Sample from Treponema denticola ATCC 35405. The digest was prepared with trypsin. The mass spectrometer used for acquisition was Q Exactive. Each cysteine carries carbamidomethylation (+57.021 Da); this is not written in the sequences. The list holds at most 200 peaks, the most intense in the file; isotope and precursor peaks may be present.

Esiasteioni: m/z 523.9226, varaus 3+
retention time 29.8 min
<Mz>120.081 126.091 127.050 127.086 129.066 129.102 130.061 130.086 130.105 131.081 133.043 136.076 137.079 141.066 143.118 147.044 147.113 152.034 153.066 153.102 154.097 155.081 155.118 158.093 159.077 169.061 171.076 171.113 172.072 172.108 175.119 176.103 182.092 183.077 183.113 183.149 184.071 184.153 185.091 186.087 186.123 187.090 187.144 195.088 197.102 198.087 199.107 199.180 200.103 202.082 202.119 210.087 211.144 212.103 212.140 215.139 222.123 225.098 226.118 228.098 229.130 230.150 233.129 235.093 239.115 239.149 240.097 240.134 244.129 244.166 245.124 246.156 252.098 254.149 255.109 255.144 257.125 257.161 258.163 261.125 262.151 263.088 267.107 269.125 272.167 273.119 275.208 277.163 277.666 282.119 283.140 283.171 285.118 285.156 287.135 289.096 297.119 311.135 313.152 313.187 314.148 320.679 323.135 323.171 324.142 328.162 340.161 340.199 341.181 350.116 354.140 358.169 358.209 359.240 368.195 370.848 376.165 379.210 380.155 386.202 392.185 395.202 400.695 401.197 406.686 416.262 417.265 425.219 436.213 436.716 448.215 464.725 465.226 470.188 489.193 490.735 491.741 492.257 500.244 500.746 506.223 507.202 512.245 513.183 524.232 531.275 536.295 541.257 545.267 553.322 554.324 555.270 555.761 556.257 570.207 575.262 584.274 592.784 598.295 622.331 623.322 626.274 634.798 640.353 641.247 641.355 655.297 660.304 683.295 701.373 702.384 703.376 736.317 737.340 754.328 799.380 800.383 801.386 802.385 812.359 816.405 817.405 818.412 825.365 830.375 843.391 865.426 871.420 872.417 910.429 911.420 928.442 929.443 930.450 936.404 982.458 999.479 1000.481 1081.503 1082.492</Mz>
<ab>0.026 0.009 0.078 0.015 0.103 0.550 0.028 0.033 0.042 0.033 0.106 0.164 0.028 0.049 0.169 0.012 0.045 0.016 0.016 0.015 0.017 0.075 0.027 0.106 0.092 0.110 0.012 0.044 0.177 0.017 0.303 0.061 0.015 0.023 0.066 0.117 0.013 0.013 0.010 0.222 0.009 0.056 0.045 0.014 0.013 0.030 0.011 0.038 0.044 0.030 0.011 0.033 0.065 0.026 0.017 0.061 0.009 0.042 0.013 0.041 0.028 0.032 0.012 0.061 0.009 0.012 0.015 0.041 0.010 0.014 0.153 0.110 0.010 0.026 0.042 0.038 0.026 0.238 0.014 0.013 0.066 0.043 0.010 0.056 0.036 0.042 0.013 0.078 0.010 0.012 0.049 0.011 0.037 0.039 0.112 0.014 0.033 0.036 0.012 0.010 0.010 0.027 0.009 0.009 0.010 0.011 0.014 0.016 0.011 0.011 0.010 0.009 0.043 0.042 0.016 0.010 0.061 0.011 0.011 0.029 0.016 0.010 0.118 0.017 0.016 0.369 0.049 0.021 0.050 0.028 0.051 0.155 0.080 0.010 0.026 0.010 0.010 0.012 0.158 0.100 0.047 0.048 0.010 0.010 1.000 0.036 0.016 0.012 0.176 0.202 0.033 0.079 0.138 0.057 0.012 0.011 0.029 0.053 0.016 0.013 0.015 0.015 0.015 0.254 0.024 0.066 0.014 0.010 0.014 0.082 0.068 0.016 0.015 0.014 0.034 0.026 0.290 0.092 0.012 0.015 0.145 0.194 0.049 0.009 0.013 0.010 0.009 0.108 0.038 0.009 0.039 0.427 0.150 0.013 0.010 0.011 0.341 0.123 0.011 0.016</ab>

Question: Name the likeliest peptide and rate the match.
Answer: GGGLTGQAGACSHGIAR - confident

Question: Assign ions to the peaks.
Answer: {"129.066": "internal-AG", "131.081": "internal-TG-CO", "133.043": "immonium C(cam)", "141.066": "internal-TG-H2O", "143.118": "internal-GL-CO", "158.093": "y1-NH3", "159.077": "internal-TG", "171.113": "internal-GL", "172.072": "b3", "172.108": "internal-QA-CO", "175.119": "y1", "186.087": "internal-GQ", "187.090": "internal-GQ 13C", "187.144": "internal-LT-CO", "195.088": "internal-HG", "197.102": "internal-SH-CO", "200.103": "internal-QA", "215.139": "internal-LT", "225.098": "internal-SH", "229.130": "y2-NH3", "246.156": "y2", "257.125": "internal-GQA", "257.161": "a4", "258.163": "a4 13C", "269.125": "internal-TGQ-H2O", "277.163": "y5++", "277.666": "y5++ 13C", "282.119": "internal-SHG", "285.156": "b4", "287.135": "internal-TGQ", "289.096": "internal-GAC", "314.148": "internal-GQAG", "320.679": "y6++", "328.162": "internal-QAGA", "358.169": "internal-TGQA", "358.209": "a5", "359.240": "y3", "368.195": "b5-H2O", "379.210": "internal-HGIA", "386.202": "b5", "392.185": "y7-NH3++", "395.202": "internal-SHGI", "400.695": "y7++", "401.197": "y7++ 13C", "416.262": "y4", "417.265": "y4 13C", "436.213": "y8++", "436.716": "y8++ 13C", "464.725": "y9++", "465.226": "y9++ 13C", "500.244": "y10++", "500.746": "y10++ 13C", "536.295": "y5-NH3", "553.322": "y5", "554.324": "y5 13C", "555.270": "y11-H2O++", "555.761": "y11-NH3++", "584.274": "y12-NH3++", "592.784": "y12++", "623.322": "y6-NH3", "634.798": "y13-NH3++", "640.353": "y6", "641.355": "y6 13C", "800.383": "y7", "801.386": "y7 13C", "802.385": "y7 13C2", "871.420": "y8", "872.417": "y8 13C", "910.429": "y9-H2O", "911.420": "y9-NH3", "928.442": "y9", "929.443": "y9 13C", "930.450": "y9 13C2", "982.458": "y10-NH3", "999.479": "y10", "1000.481": "y10 13C"}

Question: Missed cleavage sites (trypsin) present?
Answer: It has none.

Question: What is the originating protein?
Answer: Small ribosomal subunit protein uS9 (rpsI, Q73PE6), residues 63 to 79.